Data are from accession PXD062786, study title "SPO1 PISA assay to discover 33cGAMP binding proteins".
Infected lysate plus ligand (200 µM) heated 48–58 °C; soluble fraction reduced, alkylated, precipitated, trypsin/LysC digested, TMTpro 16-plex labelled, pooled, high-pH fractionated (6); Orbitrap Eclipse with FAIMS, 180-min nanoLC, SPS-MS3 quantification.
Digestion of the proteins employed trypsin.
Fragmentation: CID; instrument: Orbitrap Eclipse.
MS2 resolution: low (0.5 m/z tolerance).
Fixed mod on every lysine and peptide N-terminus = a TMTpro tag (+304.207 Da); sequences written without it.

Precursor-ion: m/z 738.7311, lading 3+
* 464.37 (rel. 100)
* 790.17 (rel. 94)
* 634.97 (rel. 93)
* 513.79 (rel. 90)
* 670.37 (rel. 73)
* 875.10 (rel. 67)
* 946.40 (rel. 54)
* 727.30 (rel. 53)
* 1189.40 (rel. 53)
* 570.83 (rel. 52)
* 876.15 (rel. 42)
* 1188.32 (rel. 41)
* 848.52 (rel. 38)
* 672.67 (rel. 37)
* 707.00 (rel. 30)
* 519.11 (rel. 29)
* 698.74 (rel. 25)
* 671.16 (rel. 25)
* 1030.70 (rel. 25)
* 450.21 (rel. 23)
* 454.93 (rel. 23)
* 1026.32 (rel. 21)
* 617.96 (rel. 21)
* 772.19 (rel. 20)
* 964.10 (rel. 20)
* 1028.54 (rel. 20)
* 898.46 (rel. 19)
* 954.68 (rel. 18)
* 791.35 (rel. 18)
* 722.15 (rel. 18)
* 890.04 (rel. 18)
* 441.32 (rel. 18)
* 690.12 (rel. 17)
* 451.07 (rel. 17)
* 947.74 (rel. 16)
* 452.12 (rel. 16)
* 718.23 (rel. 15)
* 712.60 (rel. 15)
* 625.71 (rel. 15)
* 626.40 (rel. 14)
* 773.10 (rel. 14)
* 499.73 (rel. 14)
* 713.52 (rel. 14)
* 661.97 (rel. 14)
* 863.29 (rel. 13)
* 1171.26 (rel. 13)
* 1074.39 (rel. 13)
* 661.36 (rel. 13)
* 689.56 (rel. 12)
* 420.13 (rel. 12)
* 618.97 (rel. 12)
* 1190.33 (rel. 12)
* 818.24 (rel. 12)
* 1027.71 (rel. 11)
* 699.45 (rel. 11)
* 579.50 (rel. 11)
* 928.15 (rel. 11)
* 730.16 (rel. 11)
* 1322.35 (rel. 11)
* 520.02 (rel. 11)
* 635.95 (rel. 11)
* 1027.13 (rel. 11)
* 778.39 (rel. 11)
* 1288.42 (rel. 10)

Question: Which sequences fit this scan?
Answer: DVLGTHVNQAGSLVTENR
Reliability: 99%
Also possible: none

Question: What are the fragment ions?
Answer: 617.96 y5, 818.24 y7, 875.10 y8, 946.40 y9, 1074.39 y10, 1188.32 y11, 712.60 y13(2+), 420.13 b1, 790.17 b5, 464.37 b6(2+), 1026.32 b7, 513.79 b7(2+), 570.83 b8(2+), 634.97 b9(2+), 670.37 b10(2+), 698.74 b11(2+), 772.19 b5-18, 625.71 b9-18(2+), 519.11 b2 or y4, 848.52 b14(2+) or y16(2+), 791.35 b5 M+1, 876.15 y8 M+1, 1027.13 b7 M+1